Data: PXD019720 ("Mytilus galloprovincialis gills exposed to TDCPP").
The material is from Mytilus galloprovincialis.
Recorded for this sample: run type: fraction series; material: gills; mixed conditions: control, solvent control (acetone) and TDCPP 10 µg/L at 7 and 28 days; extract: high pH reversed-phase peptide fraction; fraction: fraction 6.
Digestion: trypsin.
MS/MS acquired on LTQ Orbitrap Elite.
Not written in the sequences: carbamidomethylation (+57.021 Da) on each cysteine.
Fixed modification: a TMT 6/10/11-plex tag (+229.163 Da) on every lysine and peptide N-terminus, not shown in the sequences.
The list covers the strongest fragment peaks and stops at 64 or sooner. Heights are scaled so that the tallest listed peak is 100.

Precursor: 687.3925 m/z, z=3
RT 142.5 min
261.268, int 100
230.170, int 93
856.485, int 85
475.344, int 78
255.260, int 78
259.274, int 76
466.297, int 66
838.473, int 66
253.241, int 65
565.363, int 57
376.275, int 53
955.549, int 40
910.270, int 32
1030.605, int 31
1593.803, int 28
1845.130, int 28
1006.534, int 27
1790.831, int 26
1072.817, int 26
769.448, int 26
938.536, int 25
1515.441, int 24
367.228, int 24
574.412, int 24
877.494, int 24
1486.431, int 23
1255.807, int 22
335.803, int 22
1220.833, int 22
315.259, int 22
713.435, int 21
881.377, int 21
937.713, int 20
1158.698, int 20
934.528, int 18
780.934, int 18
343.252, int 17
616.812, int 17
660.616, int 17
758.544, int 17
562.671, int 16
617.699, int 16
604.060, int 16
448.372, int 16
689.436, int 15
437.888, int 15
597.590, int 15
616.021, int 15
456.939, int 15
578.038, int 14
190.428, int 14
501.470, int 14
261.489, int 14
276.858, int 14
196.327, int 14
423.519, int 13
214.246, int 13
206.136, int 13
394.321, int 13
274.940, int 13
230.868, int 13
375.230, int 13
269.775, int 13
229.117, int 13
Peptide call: HVVFGSVVEGMDVVK - very high, 99%
Calculated mass: 2059.1542 Da; Bond coverage: 12 of 14; Source protein: Peptidyl-prolyl cis-trans isomerase (MGAL_10B026660, A0A8B6BIH5); Neutral mass: 2059.156 Da; Order not fixed by the main ion series: F4-G5, G10-M11
Ion assignments: 376.275 -> y1, 475.344 -> y2, 574.412 -> y3, 689.436 -> y4, 877.494 -> y6, 1006.534 -> y7, 367.228 -> b1, 466.297 -> b2, 565.363 -> b3, 769.448 -> b5, 856.485 -> b6, 955.549 -> b7, 838.473 -> b6-H2O, 230.170 -> intact tag